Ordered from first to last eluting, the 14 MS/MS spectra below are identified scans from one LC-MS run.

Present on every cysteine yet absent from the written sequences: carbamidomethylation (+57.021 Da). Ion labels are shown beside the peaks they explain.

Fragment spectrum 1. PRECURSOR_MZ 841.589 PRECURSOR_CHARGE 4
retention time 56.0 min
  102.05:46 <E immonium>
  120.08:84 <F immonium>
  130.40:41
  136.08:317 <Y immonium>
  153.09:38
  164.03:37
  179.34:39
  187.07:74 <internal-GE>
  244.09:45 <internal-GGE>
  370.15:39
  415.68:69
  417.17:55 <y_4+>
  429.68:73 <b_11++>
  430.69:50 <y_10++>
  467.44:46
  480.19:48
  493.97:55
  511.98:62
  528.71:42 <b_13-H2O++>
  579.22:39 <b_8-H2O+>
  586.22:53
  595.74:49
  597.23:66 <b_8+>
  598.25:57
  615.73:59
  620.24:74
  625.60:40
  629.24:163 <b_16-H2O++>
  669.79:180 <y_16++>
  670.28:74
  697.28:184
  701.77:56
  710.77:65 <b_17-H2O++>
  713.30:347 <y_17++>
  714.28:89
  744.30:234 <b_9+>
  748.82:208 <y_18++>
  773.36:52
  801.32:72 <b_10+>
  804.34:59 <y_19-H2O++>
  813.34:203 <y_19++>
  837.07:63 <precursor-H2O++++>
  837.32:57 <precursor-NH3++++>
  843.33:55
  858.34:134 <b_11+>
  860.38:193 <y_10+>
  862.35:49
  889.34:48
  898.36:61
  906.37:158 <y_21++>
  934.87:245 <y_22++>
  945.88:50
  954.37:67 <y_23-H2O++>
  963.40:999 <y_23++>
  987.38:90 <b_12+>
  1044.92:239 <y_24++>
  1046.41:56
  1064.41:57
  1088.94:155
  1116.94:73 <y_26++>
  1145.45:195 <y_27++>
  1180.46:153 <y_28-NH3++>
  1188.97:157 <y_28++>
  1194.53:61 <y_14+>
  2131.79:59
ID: GSHGGGSGFGGESGGSYGGGEEASGSGGGYGGGSGKSSHS, probability 0.90
Elemental formula: C133H191N45O59 | Share of listed intensity explained: 74% | Protein: Keratin, type I cytoskeletal 9 (KRT9, P35527) | Order not shown by the fragments: G1-G8, G15-S16, G20-E21, G25-S26, G27-Y30, G31-K36, S37-S40

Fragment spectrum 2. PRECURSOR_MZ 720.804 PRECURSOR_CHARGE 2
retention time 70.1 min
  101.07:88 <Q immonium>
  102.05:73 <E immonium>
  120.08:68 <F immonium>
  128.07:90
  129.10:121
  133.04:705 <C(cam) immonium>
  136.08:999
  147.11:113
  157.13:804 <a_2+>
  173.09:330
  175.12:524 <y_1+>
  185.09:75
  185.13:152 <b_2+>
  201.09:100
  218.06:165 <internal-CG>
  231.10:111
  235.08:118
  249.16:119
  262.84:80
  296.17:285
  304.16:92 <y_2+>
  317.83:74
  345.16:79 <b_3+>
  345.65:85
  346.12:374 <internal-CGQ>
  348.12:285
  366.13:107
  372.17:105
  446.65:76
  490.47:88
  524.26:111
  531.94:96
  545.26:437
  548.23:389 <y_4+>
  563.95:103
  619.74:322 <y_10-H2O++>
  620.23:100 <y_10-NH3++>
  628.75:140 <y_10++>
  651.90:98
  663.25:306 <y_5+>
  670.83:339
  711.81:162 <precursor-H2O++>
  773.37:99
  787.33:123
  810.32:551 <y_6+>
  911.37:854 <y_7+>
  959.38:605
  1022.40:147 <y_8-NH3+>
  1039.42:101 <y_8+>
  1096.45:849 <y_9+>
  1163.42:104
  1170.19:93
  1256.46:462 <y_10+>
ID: AICGQTFDDEER, probability 0.99
Elemental formula: C58H89N17O24S | Share of listed intensity explained: 57% | Protein: DNA-binding protein REPIN1 (REPIN1, Q9BWE0) | Order not shown by the fragments: A1-I2, D9-E10

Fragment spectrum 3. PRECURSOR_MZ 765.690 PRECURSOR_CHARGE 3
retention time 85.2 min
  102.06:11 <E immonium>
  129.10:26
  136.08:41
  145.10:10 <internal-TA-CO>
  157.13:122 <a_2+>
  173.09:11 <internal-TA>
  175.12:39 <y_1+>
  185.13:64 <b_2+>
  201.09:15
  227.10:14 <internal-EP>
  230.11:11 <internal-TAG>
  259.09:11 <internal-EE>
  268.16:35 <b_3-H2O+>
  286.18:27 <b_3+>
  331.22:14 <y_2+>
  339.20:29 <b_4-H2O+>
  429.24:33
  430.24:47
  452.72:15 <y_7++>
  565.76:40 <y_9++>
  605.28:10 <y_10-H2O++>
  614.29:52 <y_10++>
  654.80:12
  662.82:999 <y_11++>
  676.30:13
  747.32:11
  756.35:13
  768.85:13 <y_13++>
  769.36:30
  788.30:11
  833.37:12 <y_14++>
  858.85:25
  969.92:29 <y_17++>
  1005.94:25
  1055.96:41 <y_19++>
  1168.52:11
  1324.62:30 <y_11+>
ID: AITAGSEEPDPPPEPMSEERR, probability 0.99
Elemental formula: C95H151N27O37S | Share of listed intensity explained: 84% | Protein: Hsp70-binding protein 1 (HSPBP1, Q9NZL4) | Order not shown by the fragments: A1-I2, G5-E7, P9-D10, P13-E14, P15-E19

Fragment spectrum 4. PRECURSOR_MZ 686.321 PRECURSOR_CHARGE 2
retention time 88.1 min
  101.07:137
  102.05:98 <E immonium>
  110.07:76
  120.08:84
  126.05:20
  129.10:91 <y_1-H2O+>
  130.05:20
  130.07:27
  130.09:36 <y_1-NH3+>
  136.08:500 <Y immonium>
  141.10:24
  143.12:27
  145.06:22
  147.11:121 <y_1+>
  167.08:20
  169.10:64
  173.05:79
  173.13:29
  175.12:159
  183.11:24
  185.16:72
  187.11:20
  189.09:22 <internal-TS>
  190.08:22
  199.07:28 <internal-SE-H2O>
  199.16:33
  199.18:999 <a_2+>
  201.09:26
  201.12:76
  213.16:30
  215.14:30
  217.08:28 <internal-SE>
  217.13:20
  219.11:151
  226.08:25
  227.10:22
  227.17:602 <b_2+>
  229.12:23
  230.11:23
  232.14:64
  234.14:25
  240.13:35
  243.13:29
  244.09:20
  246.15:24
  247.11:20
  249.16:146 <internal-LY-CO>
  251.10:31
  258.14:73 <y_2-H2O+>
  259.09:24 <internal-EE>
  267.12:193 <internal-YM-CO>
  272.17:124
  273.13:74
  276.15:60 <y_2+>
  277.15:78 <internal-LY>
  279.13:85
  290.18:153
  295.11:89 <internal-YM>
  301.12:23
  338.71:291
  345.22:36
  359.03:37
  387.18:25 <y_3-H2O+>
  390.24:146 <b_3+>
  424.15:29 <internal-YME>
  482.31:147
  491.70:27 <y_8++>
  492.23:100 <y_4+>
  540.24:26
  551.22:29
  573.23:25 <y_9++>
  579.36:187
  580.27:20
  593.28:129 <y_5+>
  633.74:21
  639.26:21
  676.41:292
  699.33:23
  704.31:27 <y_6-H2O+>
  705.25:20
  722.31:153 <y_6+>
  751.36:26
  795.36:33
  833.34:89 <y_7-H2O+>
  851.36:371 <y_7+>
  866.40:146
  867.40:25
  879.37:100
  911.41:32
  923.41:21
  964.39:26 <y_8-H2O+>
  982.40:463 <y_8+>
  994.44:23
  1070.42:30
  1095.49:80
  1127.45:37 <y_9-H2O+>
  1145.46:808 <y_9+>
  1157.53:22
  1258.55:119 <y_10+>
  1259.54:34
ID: ILYMEETSEEK, probability 0.99
Elemental formula: C59H94N12O23S | Share of listed intensity explained: 60% | Protein: Transmembrane protein 70, mitochondrial (TMEM70, Q9BUB7) | Order not shown by the fragments: S8-E9

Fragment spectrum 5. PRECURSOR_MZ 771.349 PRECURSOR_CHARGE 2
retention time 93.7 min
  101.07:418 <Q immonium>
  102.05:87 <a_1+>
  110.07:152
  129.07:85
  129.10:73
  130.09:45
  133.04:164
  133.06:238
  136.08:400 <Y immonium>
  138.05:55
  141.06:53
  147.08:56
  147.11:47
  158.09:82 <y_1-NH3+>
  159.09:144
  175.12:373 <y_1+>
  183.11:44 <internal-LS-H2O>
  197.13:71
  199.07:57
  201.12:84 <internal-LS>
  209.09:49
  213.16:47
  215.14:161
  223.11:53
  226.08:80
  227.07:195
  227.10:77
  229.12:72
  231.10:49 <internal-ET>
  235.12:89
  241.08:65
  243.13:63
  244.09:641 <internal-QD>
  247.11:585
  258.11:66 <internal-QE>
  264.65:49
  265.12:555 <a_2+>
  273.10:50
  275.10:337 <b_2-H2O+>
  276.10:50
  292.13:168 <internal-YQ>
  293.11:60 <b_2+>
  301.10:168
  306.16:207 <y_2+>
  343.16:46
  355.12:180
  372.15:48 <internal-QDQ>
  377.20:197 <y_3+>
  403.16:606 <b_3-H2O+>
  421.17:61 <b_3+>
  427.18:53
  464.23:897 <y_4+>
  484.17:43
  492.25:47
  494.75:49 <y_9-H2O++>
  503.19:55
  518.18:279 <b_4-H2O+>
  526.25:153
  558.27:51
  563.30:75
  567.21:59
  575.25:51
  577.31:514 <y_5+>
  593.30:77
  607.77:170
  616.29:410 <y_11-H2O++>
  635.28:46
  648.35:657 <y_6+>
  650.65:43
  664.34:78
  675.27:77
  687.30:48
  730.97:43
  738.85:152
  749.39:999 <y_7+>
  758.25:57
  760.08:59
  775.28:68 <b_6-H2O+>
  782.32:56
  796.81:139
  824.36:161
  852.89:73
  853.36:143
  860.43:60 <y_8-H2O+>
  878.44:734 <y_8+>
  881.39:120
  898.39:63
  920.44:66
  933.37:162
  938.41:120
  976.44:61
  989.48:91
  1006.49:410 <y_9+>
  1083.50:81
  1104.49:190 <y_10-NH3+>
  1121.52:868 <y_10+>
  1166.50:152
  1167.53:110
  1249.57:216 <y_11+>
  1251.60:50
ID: EYQDQETALSAMR, probability 0.99
Elemental formula: C63H100N18O25S | Share of listed intensity explained: 63% | Order not shown by the fragments: E1-Y2

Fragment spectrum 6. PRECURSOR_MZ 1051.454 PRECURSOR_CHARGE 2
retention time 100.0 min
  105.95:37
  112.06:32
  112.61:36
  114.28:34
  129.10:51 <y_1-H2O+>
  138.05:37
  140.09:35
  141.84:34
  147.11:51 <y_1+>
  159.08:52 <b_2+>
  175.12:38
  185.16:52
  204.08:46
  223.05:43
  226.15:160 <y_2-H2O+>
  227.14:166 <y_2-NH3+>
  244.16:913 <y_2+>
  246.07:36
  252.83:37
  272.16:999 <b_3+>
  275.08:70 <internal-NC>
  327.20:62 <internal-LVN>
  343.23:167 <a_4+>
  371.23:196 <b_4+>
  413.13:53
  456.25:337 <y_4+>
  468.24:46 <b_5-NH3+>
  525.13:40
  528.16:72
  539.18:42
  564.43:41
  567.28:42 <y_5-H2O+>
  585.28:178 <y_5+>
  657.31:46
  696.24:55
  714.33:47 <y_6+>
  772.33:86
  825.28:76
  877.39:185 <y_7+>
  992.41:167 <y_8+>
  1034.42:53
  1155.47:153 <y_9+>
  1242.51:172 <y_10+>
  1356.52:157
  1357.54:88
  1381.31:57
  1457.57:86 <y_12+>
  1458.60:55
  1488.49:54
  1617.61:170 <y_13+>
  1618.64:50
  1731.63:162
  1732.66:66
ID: SALVNCTNSYDYEEPDPK, probability 0.99
Elemental formula: C89H132N22O35S | Share of listed intensity explained: 72% | Protein: Protein unc-45 homolog A (UNC45A, Q9H3U1) | Order not shown by the fragments: S1-A2, T7-N8, P15-D16

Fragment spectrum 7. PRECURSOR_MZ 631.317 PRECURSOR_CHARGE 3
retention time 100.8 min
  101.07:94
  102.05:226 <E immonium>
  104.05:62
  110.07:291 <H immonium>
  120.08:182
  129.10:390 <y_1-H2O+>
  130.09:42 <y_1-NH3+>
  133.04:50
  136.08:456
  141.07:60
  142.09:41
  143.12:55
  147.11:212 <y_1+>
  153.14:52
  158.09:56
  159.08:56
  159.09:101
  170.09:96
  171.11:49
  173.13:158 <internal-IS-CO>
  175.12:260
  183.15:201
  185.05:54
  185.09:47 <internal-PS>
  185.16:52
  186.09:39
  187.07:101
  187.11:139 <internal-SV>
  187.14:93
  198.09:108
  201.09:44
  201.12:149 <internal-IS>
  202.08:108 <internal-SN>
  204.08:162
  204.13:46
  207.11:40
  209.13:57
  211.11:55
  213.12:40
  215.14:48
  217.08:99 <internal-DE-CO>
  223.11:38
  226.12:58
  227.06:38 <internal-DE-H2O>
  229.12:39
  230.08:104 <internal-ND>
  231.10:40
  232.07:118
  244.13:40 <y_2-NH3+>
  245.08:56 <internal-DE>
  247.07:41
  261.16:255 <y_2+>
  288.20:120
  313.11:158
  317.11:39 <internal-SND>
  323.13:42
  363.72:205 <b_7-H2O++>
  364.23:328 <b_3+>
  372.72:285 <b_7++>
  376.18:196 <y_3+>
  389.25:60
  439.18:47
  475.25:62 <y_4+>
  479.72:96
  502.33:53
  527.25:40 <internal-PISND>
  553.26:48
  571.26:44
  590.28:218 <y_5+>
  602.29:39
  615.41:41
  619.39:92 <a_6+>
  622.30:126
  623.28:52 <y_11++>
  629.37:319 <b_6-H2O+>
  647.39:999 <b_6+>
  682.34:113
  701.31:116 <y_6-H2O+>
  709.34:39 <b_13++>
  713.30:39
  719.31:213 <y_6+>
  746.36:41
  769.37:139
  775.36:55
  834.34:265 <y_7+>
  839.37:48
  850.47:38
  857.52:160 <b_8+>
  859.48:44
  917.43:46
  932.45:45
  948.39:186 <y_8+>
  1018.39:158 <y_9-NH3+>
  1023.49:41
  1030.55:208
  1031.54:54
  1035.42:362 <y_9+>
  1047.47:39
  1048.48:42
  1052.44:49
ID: LLHPSVPISNDEDVDNK, probability 0.99
Elemental formula: C81H130N22O30 | Share of listed intensity explained: 57% | Protein: Serine--tRNA ligase, cytoplasmic (SARS1, P49591) | Order not shown by the fragments: L1-H3, P4-V6

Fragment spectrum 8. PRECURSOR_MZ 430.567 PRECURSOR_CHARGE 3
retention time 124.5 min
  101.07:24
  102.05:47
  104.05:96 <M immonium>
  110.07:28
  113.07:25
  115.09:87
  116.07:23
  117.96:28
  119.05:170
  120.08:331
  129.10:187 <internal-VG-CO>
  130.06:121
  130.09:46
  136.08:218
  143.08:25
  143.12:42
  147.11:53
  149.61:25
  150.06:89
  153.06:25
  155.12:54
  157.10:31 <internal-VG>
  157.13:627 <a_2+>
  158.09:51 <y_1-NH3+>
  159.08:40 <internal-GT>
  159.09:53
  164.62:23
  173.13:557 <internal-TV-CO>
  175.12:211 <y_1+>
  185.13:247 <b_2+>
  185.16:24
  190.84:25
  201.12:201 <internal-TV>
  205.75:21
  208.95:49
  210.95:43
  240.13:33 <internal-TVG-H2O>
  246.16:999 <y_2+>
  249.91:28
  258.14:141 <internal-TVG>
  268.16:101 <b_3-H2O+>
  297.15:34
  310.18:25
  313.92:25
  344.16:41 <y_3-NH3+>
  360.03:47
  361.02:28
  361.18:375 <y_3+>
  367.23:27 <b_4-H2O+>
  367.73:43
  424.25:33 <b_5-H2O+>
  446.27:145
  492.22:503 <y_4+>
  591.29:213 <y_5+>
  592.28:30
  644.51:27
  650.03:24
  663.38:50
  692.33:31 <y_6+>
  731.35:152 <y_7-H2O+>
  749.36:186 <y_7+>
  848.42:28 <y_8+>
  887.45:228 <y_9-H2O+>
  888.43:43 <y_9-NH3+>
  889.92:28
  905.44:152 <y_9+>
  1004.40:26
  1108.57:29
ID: ALTVGVGTVMDAR, probability 0.99
Elemental formula: C54H96N16O18S | Share of listed intensity explained: 71% | Order not shown by the fragments: A1-L2, T3-V4

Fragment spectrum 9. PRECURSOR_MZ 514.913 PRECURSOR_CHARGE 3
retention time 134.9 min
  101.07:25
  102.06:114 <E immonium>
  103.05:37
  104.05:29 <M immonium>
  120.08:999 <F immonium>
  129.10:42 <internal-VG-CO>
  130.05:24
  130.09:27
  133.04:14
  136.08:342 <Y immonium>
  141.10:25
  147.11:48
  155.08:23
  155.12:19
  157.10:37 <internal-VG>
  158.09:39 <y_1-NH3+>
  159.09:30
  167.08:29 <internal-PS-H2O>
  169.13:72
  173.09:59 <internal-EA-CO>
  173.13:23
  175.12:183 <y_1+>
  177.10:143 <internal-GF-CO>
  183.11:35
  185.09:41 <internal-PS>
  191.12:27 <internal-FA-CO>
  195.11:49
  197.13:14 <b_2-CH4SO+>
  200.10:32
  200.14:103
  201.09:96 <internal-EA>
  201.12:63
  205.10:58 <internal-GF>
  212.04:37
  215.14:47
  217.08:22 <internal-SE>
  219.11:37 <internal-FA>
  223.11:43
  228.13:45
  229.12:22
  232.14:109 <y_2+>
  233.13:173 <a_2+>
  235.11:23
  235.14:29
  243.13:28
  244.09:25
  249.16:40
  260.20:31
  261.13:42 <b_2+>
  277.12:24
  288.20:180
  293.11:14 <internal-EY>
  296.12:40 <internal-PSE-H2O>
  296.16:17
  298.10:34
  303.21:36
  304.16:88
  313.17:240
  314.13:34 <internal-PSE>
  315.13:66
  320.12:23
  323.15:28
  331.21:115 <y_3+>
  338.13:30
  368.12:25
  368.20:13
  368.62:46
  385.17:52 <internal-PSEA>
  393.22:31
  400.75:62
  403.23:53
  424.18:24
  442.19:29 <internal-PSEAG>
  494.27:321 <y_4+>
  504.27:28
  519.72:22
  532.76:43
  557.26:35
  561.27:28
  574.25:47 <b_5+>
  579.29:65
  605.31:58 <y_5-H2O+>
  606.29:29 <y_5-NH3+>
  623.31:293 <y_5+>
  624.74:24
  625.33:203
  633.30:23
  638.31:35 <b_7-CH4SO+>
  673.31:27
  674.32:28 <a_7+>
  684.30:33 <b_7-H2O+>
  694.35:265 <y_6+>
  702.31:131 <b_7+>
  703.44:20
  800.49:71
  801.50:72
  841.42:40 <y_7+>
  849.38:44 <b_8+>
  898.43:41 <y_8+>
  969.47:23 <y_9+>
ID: M[Oxidation]LPSEAGFAEYVGR, probability 0.99
Elemental formula: C68H103N17O22S | Share of listed intensity explained: 61% | Protein: Thiosulfate sulfurtransferase (TST, Q16762) | Order not shown by the fragments: M1-L2, P3-E5

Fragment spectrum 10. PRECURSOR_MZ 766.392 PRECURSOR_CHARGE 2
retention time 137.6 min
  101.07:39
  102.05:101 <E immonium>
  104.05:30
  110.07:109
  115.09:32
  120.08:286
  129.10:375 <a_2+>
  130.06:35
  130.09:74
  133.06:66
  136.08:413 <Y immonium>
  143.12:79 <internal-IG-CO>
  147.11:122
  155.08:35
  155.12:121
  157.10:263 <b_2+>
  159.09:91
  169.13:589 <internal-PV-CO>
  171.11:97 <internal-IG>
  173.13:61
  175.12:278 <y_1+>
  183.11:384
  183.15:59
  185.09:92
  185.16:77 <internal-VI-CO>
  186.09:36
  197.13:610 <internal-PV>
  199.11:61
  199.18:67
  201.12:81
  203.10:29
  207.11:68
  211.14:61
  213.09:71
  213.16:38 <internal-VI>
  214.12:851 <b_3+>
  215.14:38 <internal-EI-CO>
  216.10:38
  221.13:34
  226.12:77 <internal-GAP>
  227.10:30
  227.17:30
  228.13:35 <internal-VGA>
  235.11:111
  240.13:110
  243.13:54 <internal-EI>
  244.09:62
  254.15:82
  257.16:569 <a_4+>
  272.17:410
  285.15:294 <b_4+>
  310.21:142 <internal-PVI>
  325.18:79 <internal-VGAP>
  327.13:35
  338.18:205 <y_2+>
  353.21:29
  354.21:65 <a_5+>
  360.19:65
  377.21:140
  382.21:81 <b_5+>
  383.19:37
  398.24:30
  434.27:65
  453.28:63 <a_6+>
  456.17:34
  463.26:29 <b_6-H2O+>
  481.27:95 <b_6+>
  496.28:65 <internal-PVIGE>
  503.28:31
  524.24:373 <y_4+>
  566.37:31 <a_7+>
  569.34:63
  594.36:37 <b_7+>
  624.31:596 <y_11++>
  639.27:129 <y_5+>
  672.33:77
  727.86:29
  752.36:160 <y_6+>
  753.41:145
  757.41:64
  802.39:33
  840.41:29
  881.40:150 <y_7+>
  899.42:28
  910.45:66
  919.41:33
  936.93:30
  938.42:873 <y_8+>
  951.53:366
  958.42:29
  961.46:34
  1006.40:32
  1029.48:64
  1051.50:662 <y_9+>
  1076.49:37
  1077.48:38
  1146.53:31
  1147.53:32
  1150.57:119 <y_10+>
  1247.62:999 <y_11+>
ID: GVGAPVIGEIDGEYR, probability 0.99
Elemental formula: C67H106N18O23 | Share of listed intensity explained: 67% | Protein: Coatomer subunit delta (ARCN1, P48444) | Order not shown by the fragments: G1-V2, G12-E13

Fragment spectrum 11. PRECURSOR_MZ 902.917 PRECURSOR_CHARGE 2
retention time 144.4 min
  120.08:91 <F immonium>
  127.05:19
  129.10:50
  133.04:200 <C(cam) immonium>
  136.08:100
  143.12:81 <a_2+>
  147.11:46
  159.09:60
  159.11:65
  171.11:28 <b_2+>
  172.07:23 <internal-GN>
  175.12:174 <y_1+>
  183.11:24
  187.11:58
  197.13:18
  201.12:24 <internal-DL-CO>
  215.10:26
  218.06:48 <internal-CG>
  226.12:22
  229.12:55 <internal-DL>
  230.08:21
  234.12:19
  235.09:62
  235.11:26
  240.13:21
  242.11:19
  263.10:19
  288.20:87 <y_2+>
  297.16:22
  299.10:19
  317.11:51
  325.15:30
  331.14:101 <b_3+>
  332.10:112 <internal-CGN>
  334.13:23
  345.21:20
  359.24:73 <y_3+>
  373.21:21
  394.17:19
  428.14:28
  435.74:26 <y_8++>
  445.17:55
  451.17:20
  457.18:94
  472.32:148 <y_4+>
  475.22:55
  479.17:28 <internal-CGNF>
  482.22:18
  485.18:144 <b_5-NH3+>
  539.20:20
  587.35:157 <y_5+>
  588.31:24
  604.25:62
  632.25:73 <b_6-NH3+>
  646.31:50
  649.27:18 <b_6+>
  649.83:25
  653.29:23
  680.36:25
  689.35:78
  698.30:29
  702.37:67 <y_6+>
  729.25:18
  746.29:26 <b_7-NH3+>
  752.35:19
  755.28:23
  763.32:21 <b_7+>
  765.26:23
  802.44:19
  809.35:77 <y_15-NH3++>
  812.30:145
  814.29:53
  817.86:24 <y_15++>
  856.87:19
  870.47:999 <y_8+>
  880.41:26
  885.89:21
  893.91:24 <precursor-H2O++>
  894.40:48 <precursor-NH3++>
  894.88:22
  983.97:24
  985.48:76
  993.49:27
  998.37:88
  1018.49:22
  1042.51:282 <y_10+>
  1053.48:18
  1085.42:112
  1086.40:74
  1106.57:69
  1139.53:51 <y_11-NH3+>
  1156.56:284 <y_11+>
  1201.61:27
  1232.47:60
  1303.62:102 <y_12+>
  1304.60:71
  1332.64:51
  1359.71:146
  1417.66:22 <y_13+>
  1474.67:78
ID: GLCGNFNGDPADDLALR, probability 0.99
Elemental formula: C75H117N23O27S | Share of listed intensity explained: 57% | Protein: IgGFc-binding protein (FCGBP, Q9Y6R7) | Order not shown by the fragments: G1-L2, G8-D9, P10-A11

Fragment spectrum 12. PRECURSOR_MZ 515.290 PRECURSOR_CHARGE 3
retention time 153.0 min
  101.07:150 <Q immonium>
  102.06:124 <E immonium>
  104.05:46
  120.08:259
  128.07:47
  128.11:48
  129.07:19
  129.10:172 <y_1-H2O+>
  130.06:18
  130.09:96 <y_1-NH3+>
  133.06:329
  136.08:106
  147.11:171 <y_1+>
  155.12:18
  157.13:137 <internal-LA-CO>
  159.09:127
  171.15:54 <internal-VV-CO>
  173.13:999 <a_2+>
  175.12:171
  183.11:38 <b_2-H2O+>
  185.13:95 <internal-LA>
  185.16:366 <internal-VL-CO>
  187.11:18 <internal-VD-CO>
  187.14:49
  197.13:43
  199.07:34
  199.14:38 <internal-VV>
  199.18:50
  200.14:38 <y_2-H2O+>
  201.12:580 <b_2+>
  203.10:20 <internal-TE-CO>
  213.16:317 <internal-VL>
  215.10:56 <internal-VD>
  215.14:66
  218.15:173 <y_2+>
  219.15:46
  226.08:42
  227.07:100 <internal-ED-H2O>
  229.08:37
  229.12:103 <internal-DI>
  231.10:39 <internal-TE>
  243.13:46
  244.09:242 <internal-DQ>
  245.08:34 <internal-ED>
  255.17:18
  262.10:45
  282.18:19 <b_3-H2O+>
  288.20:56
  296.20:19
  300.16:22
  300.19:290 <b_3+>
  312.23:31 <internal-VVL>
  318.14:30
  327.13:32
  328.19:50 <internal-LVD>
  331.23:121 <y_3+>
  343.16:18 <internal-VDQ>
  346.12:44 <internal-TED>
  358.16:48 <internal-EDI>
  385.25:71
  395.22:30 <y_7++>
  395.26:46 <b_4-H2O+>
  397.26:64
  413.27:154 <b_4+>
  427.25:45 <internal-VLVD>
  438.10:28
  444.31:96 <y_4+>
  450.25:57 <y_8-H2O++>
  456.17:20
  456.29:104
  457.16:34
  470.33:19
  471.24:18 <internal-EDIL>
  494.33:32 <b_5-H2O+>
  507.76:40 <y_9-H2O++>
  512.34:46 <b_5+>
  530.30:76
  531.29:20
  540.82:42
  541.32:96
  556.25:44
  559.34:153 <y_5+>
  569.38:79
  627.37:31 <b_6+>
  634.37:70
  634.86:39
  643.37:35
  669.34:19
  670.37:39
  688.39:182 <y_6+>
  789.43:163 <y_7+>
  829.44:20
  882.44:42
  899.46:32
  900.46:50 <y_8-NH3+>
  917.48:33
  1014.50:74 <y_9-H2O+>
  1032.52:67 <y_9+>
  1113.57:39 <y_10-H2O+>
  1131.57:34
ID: TVVLVDQTEDILAK, probability 0.99
Elemental formula: C68H118N16O24 | Share of listed intensity explained: 68% | Protein: Hydroxyacyl-coenzyme A dehydrogenase, mitochondrial (HADH, Q16836) | Order not shown by the fragments: T1-V2

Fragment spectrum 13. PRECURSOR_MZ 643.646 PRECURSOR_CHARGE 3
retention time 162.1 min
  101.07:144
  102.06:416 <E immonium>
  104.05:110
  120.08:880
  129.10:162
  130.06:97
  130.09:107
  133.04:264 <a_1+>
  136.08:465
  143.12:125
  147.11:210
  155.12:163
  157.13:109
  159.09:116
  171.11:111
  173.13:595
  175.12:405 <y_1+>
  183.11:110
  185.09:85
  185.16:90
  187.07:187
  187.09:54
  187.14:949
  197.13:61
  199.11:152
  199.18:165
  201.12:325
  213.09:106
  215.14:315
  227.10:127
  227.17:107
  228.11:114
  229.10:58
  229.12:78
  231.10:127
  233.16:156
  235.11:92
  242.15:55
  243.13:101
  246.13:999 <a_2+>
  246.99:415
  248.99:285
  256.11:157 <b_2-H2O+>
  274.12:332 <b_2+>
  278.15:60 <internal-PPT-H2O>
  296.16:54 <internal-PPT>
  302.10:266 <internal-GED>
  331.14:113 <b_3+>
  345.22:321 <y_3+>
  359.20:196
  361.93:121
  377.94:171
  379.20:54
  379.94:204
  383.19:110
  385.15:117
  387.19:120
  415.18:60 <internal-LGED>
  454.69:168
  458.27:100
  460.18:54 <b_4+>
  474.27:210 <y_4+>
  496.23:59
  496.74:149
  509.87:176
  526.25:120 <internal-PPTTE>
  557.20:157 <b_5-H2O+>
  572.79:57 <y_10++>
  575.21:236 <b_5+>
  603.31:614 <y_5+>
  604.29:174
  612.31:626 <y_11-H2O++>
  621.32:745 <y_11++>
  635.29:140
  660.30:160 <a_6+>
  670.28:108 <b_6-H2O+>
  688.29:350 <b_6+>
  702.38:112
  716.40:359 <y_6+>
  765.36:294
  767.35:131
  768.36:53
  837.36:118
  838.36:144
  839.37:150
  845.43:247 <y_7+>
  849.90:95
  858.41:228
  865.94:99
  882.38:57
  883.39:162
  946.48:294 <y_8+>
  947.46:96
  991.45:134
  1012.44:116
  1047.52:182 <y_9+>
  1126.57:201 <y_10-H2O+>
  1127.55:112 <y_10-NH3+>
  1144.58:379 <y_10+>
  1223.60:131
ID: CLGEDLPPTTELEEGLR, probability 0.99
Elemental formula: C81H133N21O31S | Share of listed intensity explained: 42% | Protein: Ras GTPase-activating-like protein IQGAP1 (IQGAP1, P46940) | Order not shown by the fragments: C1-L2, G15-L16

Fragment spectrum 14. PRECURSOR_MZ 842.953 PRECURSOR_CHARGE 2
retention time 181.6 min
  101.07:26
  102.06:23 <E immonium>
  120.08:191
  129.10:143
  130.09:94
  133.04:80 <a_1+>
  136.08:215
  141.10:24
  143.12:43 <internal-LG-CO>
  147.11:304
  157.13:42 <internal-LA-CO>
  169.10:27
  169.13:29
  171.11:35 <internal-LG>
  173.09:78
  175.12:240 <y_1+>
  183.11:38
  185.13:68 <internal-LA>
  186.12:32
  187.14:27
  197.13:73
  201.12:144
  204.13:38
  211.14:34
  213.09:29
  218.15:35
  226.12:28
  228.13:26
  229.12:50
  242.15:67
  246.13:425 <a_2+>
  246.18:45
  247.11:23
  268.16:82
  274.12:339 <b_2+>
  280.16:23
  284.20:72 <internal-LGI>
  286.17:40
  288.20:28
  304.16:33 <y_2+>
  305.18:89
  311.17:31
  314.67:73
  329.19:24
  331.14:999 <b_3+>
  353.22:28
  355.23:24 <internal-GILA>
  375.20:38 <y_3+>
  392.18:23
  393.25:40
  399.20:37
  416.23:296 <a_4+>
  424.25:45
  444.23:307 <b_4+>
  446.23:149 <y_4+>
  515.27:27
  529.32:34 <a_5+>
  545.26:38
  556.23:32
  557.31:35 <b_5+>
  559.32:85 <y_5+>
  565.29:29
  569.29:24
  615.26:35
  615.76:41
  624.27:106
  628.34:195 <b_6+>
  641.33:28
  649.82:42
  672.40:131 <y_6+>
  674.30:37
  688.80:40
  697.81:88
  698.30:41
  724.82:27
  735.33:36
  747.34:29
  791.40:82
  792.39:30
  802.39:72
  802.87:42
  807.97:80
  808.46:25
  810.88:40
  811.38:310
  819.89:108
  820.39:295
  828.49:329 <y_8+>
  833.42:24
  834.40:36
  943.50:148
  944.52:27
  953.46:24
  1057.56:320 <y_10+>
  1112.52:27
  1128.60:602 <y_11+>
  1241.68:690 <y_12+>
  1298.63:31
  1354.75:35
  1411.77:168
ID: CLGILANDGVLLAAER, probability 0.99
Elemental formula: C72H125N21O23S | Share of listed intensity explained: 55% | Protein: Proteasome subunit alpha type-4 (PSMA4, P25789) | Order not shown by the fragments: C1-L2, N7-D8, G9-V10

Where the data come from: Source species: Homo sapiens. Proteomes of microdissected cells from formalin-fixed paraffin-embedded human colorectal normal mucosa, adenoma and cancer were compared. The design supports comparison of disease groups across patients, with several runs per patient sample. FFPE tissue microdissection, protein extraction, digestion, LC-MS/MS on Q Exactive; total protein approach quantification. The sample: material: colorectal tissue, microdissected cells (FFPE); clinical group: cancer. These are HCD spectra.